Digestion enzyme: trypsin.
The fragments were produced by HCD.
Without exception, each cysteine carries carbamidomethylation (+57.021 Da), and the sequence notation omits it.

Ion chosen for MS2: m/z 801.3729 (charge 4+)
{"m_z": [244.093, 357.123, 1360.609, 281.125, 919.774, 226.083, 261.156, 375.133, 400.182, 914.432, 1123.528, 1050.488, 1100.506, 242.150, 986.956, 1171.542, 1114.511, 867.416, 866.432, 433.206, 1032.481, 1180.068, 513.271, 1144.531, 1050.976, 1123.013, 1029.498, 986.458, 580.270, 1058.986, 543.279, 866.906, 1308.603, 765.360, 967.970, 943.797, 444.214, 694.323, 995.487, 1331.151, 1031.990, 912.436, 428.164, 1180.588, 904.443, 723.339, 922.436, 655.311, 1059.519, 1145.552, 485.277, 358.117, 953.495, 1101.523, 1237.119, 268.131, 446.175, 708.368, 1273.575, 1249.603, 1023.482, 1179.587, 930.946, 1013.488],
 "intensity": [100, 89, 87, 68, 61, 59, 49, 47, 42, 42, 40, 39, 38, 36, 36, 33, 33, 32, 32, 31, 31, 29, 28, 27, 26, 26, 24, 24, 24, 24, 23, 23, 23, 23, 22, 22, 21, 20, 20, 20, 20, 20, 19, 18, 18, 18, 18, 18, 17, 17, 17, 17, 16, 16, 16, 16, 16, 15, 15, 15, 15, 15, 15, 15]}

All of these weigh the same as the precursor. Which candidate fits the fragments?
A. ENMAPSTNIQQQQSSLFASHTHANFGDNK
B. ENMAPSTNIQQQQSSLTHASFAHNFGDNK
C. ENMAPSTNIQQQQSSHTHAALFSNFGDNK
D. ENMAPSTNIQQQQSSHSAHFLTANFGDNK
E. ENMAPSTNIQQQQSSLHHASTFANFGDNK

ENMAPSTNIQQQQSSLHHASTFANFGDNK, candidate E. Counting the matched b and y ions gives 16 for A, 14 for B, 13 for C, 14 for D and 20 for E.

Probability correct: 0.99
Assignments:
261.16: y2
433.21: y4
580.27: y5
694.32: y6
765.36: y7
912.44: y8
1013.49: y9
1100.51: y10
1171.54: y11
1308.60: y12
723.34: y13^2
866.91: y16^2
930.95: y17^2
1058.99: y19^2
1123.01: y20^2
1179.59: y21^2
919.77: y25^3
244.09: b2
375.13: b3
446.18: b4
922.44: y17-NH3^2
986.46: y18-NH3^2
1050.49: y19-NH3^2
1114.51: y20-NH3^2
226.08: b2-H2O
357.12: b3-H2O
428.16: b4-H2O
242.15: internal IQ
400.18: internal PSTN
513.27: internal PSTNI
867.42: y16^2 iso1
986.96: y18-NH3^2 iso1